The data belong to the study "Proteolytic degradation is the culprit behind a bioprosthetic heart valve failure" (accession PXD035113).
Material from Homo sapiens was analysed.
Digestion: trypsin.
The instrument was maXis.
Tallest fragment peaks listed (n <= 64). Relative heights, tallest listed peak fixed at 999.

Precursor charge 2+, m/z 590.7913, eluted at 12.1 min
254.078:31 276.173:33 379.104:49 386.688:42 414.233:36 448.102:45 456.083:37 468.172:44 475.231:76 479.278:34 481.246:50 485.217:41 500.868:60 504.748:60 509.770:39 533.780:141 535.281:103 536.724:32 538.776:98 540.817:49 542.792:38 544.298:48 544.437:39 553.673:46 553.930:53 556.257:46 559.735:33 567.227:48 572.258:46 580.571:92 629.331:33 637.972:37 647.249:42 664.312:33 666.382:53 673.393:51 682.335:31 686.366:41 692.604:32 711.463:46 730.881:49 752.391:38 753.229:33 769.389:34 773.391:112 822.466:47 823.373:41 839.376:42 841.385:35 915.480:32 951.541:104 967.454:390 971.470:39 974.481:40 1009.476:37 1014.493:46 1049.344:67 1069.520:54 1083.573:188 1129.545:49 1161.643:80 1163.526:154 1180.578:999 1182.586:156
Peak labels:
| m/z | ion |
|---|---|
| 276.17 | y2-H2O |
| 475.23 | y8-H2O++ |
| 533.78 | y9++ |
| 629.33 | y5 |
| 773.39 | y7 |
| 967.45 | y8 |
| 1180.58 | prec |
ID: NVH[+57.0215]SGSTFFK
ID confidence: low
Measured neutral mass: 1179.568 Da